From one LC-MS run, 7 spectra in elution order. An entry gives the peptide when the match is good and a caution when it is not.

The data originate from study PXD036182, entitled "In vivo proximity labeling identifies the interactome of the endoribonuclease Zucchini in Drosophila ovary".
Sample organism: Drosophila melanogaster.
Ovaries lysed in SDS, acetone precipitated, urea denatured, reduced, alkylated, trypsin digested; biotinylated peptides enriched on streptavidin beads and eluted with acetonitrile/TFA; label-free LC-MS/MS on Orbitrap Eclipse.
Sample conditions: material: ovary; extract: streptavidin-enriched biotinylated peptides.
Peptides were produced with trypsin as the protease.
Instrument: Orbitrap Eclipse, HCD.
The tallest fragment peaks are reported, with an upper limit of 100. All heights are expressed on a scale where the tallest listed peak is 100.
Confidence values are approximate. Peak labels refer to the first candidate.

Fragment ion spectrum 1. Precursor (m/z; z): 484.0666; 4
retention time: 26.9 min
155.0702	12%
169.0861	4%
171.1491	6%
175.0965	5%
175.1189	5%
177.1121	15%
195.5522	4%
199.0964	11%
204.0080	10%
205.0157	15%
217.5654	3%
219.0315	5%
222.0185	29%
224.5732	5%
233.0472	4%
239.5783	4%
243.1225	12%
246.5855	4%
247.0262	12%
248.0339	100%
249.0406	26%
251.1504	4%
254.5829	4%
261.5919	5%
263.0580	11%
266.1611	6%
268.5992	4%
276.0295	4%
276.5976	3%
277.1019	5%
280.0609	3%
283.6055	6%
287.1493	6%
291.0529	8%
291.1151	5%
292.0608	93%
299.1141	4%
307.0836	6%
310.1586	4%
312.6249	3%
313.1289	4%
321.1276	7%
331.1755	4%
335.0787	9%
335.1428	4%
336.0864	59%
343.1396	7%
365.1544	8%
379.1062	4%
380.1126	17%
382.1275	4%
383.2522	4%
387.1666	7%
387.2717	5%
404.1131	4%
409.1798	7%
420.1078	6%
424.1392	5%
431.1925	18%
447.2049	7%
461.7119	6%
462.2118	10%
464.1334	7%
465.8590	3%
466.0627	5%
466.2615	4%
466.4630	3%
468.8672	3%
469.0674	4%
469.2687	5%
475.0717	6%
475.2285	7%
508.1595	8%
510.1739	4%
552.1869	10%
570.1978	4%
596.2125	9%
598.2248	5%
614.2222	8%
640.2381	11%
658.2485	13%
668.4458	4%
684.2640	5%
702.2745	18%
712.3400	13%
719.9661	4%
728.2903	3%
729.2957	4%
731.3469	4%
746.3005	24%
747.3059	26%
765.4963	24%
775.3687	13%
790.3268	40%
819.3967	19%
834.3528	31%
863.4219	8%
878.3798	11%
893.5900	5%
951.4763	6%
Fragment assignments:
y1 +R: 175.1189
y3 +VL: 387.2717
y6 +PAI: 668.4458
y7 +P: 765.4963
y7++: 383.2522
y8 +K: 893.5900
y13++: 719.9661
a2: 171.1491
Suggested sequence: VVKPAPVVLHKPPAIVLR
Estimated probability: 0.55
Runners-up: n/a
Measured neutral mass: 1932.237 Da

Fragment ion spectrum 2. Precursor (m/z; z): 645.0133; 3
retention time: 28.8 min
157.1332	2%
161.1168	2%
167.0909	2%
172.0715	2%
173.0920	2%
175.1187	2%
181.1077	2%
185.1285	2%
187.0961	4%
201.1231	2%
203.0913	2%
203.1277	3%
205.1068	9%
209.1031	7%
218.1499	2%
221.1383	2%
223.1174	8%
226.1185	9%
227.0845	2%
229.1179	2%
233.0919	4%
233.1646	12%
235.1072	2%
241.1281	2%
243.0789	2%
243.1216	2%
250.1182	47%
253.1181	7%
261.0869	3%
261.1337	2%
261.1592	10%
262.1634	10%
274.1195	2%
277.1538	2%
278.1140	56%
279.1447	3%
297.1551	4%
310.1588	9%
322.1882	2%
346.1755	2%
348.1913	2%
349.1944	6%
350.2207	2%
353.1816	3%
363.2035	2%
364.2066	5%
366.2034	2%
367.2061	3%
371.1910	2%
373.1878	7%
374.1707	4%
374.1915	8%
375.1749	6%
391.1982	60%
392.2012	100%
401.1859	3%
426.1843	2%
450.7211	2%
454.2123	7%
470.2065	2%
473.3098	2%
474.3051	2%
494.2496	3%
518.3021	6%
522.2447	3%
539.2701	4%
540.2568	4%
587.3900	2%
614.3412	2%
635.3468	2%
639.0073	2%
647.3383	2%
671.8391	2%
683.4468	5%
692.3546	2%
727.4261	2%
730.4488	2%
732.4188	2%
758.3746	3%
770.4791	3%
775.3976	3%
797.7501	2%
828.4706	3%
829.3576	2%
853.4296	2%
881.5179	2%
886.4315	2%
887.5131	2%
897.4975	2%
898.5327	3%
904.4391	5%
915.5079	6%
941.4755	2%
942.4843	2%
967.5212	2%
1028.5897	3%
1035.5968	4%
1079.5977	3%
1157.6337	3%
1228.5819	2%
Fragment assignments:
y2 +NK: 261.1592
y5 +KEE: 647.3383
y6 +Q: 775.3976
y7 +E: 904.4391
b5: 614.3412
b6 +I: 727.4261
b7 +T: 828.4706
b8 +S: 915.5079
b9 +I: 1028.5897
b10 +E: 1157.6337
y6-NH3: 758.3746
y7-H2O: 886.4315
b8-H2O: 897.4975
a8: 887.5131
precursor-NH3+++: 639.0073
Suggested sequence: ASWRIITSIEQKEENK with an M+1 precursor
Estimated probability: 0.90
Runners-up: n/a
Formula: C84H138N24O28
Measured neutral mass: 1932.018 Da (M+1 peak)

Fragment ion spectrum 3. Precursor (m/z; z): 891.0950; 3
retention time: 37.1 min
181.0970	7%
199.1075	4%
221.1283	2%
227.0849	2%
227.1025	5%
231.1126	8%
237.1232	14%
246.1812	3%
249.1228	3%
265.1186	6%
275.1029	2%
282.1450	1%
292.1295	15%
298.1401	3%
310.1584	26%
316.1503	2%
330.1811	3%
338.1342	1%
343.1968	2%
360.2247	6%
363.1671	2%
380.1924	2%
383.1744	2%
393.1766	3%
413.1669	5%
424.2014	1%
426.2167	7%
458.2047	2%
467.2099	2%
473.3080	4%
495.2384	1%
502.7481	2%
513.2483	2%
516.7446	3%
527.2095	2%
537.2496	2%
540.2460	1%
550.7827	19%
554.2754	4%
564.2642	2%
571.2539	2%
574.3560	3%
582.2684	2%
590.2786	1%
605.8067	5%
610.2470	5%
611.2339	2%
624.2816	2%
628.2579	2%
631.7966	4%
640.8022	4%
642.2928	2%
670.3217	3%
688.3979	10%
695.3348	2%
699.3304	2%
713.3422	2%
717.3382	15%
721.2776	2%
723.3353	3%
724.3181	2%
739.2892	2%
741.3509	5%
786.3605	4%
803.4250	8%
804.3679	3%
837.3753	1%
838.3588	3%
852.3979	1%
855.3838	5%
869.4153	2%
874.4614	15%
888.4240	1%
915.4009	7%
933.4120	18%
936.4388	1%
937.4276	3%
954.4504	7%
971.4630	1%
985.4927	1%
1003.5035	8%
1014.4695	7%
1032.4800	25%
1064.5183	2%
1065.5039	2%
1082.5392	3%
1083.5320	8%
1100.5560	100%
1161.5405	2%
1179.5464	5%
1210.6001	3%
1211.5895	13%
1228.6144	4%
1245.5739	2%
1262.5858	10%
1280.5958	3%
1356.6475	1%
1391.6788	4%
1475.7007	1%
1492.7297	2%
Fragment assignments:
y2 +VK: 246.1812
y3 +N: 360.2247
y4 +L: 473.3080
y5 +T: 574.3560
y6 +N: 688.3979
y7 +D: 803.4250
y8 +A: 874.4614
y9 +E: 1003.5035
y10 +P: 1100.5560
y10++: 550.7827
y11 +Q: 1228.6144
y12 +Y: 1391.6788
y13 +T: 1492.7297
b2 +YQ: 292.1295
b3 +A: 363.1671
b4 +K[Biotin]: 717.3382
b5 +S: 804.3679
b6 +E: 933.4120
b6++: 467.2099
b7 +V: 1032.4800
b7++: 516.7446
b8 +F: 1179.5464
b8++: 590.2786
b9 +T: 1280.5958
b9++: 640.8022
b11++ +YQ: 786.3605
y3-NH3: 343.1968
y9-H2O: 985.4927
y10-H2O: 1082.5392
y10-NH3: 1083.5320
y11-H2O: 1210.6001
y11-NH3: 1211.5895
y11-H2O++: 605.8067
y13-NH3: 1475.7007
b2-NH3: 275.1029
b4-H2O: 699.3304
b6-H2O: 915.4009
b6-H2O++: 458.2047
b7-H2O: 1014.4695
b8-H2O: 1161.5405
b9-H2O: 1262.5858
b9-H2O++: 631.7966
internal PE-CO: 199.1075
internal FT-CO: 221.1283
internal PE: 227.1025
internal FT-H2O: 231.1126
internal TY-CO: 237.1232
internal FT: 249.1228
internal TY: 265.1186
internal PEA: 298.1401
internal SEV: 316.1503
internal TYQ: 393.1766
internal PEAD: 413.1669
internal AK[Biotin]: 426.2167
internal AK[Biotin]S-H2O: 495.2384
internal AK[Biotin]S: 513.2483
internal PEADN: 527.2095
internal FTYQ: 540.2460
internal QAK[Biotin]: 554.2754
internal K[Biotin]SE: 571.2539
internal PEADNT: 628.2579
internal AK[Biotin]SE: 642.2928
internal K[Biotin]SEV: 670.3217
Suggested sequence: YQAK[Biotin]SEVFTYQPEADNTLNVK
Estimated probability: 0.90
Runners-up: n/a
Formula: C119H179N29O39S
Measured neutral mass: 2670.263 Da

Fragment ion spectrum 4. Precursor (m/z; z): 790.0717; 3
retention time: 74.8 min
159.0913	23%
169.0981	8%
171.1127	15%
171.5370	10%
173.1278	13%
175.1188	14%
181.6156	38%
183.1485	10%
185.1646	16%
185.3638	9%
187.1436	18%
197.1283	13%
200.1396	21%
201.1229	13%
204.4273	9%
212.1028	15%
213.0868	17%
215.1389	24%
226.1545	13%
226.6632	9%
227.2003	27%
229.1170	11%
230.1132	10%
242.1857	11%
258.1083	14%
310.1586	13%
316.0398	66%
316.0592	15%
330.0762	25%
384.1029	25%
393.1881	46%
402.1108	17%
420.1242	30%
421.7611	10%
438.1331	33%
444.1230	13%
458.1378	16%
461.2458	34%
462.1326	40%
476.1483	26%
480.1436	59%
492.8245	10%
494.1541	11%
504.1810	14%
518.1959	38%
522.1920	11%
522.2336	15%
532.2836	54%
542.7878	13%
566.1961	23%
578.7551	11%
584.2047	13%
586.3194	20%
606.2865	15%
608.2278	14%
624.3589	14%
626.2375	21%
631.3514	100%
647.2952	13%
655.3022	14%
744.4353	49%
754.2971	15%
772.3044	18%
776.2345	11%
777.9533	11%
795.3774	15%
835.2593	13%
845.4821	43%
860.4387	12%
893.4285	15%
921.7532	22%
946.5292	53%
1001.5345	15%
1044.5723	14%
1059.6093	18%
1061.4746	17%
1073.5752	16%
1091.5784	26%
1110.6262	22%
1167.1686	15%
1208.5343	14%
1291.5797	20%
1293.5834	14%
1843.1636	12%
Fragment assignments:
y1 +R: 175.1188
y4 +TNA: 461.2458
y5 +A: 532.2836
y6 +V: 631.3514
y7 +L: 744.4353
y8 +T: 845.4821
y9 +T: 946.5292
y10 +L: 1059.6093
b11: 1061.4746
b12 +F: 1208.5343
b13-H2O: 1291.5797
Suggested sequence: NTGPLM[Oxidation]GMATAFTLTTLVATNAR
Estimated probability: 0.45
Runners-up: NTGPLMGM[Oxidation]ATAFTLTTLVATNAR 0.40
Protein's organism: Drosophila melanogaster
Measured neutral mass: 2367.193 Da

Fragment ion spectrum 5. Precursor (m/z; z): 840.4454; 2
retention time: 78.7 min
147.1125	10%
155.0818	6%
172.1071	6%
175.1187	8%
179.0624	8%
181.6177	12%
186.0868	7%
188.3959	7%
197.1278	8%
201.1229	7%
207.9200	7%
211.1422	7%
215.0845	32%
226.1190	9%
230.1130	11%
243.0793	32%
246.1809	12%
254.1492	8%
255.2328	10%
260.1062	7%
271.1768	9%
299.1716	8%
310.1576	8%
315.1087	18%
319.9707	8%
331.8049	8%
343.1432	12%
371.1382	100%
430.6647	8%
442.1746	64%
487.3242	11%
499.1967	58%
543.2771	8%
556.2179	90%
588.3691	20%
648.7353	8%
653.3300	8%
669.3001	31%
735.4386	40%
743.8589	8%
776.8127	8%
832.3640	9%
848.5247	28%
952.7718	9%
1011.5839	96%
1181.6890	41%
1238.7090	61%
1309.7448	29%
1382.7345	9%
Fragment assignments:
y1 +K: 147.1125
y2 +V: 246.1809
y4 +QL: 487.3242
y5 +T: 588.3691
y6 +F: 735.4386
y7 +I: 848.5247
y8 +Y: 1011.5839
y10 +GI: 1181.6890
y11 +G: 1238.7090
y12 +A: 1309.7448
b2 +C[Pyro-carbamidomethyl]V: 243.0793
b3 +Q: 371.1382
b4 +A: 442.1746
b5 +G: 499.1967
b6 +G: 556.2179
b7 +I: 669.3001
b8 +Y: 832.3640
a2: 215.0845
a3: 343.1432
internal AGG: 186.0868
internal TQ: 230.1130
internal VQA: 299.1716
Suggested sequence: C[Pyro-carbamidomethyl]VQAGGIYIFTQLVK
Estimated probability: 0.75
Runners-up: n/a
Measured neutral mass: 1678.876 Da

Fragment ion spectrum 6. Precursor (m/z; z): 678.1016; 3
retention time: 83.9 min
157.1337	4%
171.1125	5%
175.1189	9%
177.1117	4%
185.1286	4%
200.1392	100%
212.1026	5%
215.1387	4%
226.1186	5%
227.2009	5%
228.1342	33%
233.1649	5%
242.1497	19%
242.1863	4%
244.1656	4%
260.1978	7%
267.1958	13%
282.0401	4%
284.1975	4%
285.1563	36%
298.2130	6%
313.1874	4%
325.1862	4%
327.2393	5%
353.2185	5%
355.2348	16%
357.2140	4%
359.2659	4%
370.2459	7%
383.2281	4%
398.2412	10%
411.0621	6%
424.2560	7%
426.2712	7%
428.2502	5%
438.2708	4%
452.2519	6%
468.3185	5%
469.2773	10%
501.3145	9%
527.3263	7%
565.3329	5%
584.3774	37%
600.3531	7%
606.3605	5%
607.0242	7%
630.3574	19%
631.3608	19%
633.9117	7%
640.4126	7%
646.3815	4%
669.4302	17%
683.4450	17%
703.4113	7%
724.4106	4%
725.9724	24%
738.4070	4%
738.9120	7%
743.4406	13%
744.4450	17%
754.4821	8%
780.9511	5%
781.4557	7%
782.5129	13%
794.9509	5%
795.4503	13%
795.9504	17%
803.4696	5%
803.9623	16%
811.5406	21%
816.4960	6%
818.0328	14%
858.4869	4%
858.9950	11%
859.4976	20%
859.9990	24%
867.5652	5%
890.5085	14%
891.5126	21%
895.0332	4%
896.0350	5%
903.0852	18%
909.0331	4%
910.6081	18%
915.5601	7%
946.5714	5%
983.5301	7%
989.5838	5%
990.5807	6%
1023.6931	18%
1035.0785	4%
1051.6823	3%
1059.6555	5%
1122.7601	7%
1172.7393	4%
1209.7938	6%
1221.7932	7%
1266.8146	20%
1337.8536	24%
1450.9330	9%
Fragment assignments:
y2 +LK: 260.1978
y3 +V: 359.2659
y4++ +Q: 244.1656
y5 +P: 584.3774
y6 +V: 683.4450
y7 +K: 811.5406
y8 +V: 910.6081
y9 +L: 1023.6931
y10 +V: 1122.7601
y11 +S: 1209.7938
y12 +G: 1266.8146
y12++: 633.9117
y13 +A: 1337.8536
y13++: 669.4302
y14 +I: 1450.9330
y14++: 725.9724
y15++ +I: 782.5129
y16++ +A: 818.0328
y18++ +GL: 903.0852
b2 +[Carbamidomethyl]-GL: 228.1342
b3 +G: 285.1563
b4 +L: 398.2412
b5 +A: 469.2773
y2-H2O: 242.1863
a2: 200.1392
a4: 370.2459
internal LA-CO: 157.1337
internal LG: 171.1125
internal LA: 185.1286
internal PQ: 226.1186
internal GLA: 242.1497
internal LGL: 284.1975
internal LAI: 298.2130
internal VPQ: 325.1862
internal VKV: 327.2393
internal LGLA: 355.2348
internal GSVL: 357.2140
internal VPQV: 424.2560
internal PQVL: 438.2708
Suggested sequence: [Carbamidomethyl]-GLGLAIIAGSVLVKVPQVLK
Estimated probability: 0.55
Runners-up: n/a
Measured neutral mass: 2031.283 Da

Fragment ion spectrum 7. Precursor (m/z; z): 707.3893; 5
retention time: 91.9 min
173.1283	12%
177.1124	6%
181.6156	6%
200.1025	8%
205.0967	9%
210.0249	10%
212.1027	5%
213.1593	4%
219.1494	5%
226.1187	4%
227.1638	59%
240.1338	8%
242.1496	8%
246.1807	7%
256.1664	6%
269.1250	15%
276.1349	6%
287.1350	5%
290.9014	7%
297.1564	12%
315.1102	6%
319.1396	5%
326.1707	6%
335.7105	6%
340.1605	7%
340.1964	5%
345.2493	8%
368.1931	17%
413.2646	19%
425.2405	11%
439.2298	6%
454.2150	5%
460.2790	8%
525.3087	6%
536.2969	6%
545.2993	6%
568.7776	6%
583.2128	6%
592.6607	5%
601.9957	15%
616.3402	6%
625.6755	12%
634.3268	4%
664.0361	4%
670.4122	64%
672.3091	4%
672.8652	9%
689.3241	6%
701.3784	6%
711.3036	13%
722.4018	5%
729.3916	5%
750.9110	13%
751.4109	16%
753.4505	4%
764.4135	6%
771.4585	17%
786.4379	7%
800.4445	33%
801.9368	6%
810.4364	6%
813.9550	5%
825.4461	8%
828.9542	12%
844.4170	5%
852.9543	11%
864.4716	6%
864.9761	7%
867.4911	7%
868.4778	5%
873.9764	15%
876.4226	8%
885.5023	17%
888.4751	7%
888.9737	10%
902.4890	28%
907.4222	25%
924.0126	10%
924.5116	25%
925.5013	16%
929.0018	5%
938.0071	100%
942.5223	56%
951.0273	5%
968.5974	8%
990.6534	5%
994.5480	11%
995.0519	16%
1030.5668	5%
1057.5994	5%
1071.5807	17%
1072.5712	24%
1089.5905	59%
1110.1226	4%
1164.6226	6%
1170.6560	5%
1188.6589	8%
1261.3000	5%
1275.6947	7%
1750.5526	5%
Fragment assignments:
y2 +VK: 246.1807
y3 +V: 345.2493
y3++: 173.1283
y4 +D: 460.2790
y6 +PL: 670.4122
y6++: 335.7105
y7 +T: 771.4585
y8 +N: 885.5023
y9 +G: 942.5223
y10 +F: 1089.5905
y10++: 545.2993
y11 +V: 1188.6589
y12 +S: 1275.6947
b5: 583.2128
b6 +K: 711.3036
b8 +PV: 907.4222
b8++: 454.2150
b12++: 672.8652
b13++ +V: 722.4018
b14++ +G: 750.9110
b15++ +V: 800.4445
b16++ +F: 873.9764
b17++ +G: 902.4890
b17+++: 601.9957
b18++ +A: 938.0071
b18+++: 625.6755
b19++ +I: 994.5480
b26+++: 864.4716
y7-H2O: 753.4505
y8-H2O: 867.4911
y8-NH3: 868.4778
y9-H2O: 924.5116
y9-NH3: 925.5013
y10-H2O: 1071.5807
y10-NH3: 1072.5712
y10-H2O++: 536.2969
y11-H2O: 1170.6560
y16-H2O++: 764.4135
b16-H2O++: 864.9761
b18-H2O++: 929.0018
b24-NH3++: 1164.6226
internal AGA: 200.1025
internal FG: 205.0967
internal LV: 213.1593
internal GAI: 242.1496
internal VVG: 256.1664
internal FGA: 276.1349
internal GAAS: 287.1350
internal FGN: 319.1396
internal PLD: 326.1707
internal PLDV: 425.2405
b14++ 13C: 751.4109
b19++ 13C: 995.0519
Suggested sequence: [Carbamidomethyl]-GDDHTKPVPKLVVGVFGAIAGAASVFGNTPLDVVK
Estimated probability: 0.35
Runners-up: GDDH[Carbamidomethyl]TKPVPKLVVGVFGAIAGAASVFGNTPLDVVK 0.25
Measured neutral mass: 3531.910 Da